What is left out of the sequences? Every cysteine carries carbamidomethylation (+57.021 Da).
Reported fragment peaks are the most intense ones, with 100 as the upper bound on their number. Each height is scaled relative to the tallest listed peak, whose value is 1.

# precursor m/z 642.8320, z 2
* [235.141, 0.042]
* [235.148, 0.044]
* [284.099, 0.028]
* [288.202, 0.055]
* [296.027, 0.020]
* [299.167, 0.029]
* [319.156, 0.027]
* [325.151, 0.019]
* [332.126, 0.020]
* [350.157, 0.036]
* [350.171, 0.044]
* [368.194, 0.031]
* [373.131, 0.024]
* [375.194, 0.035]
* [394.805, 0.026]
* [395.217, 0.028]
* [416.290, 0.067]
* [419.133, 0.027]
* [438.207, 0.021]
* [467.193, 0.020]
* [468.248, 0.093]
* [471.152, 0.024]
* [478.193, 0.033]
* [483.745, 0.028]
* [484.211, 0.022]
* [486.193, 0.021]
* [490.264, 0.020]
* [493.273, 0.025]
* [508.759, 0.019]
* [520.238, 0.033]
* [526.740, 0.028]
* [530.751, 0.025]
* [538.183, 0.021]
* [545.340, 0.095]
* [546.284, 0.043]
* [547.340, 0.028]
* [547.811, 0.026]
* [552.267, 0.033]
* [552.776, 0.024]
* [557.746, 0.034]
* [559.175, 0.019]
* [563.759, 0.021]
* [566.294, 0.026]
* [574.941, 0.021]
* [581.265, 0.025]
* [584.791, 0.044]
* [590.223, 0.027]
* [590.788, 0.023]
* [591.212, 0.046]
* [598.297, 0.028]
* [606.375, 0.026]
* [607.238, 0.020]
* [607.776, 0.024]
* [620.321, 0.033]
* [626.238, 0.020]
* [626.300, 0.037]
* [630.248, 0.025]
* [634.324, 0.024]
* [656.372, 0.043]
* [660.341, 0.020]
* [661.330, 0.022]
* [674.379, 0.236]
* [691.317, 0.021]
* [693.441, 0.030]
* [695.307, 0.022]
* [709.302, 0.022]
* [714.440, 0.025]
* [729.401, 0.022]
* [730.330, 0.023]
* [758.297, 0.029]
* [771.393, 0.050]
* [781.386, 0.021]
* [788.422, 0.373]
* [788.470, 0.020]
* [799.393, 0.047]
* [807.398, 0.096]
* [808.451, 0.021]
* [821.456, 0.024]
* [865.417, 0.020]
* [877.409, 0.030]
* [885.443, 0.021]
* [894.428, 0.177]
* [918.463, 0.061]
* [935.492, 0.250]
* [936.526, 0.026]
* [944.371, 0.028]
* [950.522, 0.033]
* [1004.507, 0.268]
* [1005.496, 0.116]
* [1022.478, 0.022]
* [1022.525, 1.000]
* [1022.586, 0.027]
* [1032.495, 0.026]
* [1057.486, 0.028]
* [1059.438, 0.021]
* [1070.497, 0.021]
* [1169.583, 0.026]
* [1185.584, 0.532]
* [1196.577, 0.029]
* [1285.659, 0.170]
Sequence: VYSFNEELRK
Match confidence: 99%
Also possible: n/a
Modified residues: none | Theoretical neutral mass: 1283.6510 Da | Error: -1.2 ppm | Matched intensity: 57% | Precursor neutral mass: 1283.649 Da
Annotation: 235.141 = a2, 350.171 = b3, 373.131 = internal NEE, 416.290 = y3, 468.248 = y7^2, 478.193 = internal SFNE, 545.340 = y4, 634.324 = precursor-NH3^2, 656.372 = y5-H2O, 674.379 = y5, 771.393 = y6-NH3, 788.422 = y6, 918.463 = y7-NH3, 935.492 = y7, 1004.507 = y8-H2O, 1005.496 = y8-NH3, 1022.525 = y8, 1185.584 = y9

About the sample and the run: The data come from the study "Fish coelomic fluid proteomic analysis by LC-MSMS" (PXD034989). Proteolysis was carried out with trypsin. Acquisition was done on timsTOF Pro.